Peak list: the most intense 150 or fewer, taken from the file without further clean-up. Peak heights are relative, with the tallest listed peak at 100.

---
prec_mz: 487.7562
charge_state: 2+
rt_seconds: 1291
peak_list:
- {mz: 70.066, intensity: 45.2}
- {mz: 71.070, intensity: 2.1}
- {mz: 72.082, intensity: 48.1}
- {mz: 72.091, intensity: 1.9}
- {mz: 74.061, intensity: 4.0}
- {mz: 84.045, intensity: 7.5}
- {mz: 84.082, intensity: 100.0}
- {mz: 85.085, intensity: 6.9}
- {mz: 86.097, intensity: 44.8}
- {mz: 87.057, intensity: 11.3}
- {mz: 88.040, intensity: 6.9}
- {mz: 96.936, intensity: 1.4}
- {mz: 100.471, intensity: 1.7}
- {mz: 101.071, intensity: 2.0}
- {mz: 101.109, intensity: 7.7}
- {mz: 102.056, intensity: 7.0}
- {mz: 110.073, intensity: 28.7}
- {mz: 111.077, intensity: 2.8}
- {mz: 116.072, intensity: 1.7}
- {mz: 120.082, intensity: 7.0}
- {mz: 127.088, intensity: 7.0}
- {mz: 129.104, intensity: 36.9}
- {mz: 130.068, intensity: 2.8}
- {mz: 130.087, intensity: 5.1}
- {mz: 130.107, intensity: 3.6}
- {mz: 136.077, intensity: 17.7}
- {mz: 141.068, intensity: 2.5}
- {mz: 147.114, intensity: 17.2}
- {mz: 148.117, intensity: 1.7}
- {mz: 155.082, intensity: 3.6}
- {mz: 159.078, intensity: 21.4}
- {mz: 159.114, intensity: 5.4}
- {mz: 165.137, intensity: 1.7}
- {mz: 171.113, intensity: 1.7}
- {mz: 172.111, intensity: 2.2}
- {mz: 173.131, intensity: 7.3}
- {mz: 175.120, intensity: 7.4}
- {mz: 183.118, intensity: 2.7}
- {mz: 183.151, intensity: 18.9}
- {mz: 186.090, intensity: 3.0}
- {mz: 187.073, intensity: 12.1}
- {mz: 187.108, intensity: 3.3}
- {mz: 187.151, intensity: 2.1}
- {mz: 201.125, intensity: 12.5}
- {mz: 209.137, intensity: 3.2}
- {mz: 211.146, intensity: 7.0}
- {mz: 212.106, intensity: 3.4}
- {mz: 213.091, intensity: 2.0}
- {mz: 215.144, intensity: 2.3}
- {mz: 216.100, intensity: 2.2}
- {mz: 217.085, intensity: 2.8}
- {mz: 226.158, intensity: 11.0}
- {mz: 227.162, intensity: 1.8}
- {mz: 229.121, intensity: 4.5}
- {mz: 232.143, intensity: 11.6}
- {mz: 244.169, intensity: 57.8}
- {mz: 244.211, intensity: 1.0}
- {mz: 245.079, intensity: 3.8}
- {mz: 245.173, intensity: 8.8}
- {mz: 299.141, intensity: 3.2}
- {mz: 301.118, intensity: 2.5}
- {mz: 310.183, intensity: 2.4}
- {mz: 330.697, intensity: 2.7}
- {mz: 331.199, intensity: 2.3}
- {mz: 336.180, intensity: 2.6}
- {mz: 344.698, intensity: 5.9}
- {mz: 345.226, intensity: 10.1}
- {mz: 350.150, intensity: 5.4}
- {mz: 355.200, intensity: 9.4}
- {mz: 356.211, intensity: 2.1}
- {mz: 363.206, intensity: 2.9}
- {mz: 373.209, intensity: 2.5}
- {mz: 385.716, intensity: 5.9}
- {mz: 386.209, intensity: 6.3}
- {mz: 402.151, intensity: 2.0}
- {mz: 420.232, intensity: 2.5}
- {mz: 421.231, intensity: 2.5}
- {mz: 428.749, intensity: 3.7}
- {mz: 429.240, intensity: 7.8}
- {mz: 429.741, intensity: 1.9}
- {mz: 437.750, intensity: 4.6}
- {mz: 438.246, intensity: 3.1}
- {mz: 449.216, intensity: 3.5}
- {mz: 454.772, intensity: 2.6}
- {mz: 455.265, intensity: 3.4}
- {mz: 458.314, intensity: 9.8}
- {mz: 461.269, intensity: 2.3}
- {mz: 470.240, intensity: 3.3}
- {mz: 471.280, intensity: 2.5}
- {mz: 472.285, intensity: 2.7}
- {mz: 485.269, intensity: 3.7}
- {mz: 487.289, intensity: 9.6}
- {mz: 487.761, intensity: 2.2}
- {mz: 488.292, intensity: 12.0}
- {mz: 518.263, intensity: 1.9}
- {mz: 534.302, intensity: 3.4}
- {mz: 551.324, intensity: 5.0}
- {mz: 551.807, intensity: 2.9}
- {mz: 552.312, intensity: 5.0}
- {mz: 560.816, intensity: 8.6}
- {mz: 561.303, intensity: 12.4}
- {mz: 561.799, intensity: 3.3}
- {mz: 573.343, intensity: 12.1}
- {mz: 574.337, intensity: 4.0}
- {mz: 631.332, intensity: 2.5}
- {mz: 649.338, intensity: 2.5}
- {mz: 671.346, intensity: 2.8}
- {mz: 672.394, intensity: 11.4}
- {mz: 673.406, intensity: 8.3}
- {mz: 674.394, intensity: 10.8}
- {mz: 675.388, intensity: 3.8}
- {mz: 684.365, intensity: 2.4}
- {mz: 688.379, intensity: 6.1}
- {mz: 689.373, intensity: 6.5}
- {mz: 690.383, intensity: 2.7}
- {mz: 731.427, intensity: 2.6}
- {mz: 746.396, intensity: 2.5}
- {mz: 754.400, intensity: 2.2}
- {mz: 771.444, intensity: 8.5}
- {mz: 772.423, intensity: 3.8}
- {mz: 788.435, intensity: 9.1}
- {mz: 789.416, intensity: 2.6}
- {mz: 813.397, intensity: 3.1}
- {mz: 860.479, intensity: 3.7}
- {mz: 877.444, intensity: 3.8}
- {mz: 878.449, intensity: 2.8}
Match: DANTDLIGR
Estimated confidence: fairly confident, 90%
Molecular formula: C39H67N13O16; Monoisotopic mass: 973.4829 Da; Error: +15.3 ppm; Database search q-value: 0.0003; Organism: Homo sapiens
Peak labels:
  74.061 imm T
  86.097 imm L/I
  87.057 imm N
  88.040 a1+
  159.078 a2+
  175.120 y1+
  187.073 b2+
  232.143 y2+
  301.118 b3+
  345.226 y3+
  385.716 y7-H2O++
  386.209 y7-NH3++
  421.231 y8-H2O++
  458.314 y4+
  573.343 y5+
  674.394 y6+
  788.435 y7+

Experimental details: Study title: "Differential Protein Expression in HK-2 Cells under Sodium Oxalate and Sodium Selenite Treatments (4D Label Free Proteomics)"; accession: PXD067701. The analysed material came from Homo sapiens. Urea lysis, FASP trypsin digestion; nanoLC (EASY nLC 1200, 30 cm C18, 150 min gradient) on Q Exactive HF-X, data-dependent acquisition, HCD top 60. Sample conditions: strain: HK-2; material: cells. Protease: trypsin. Fragmentation technique: HCD.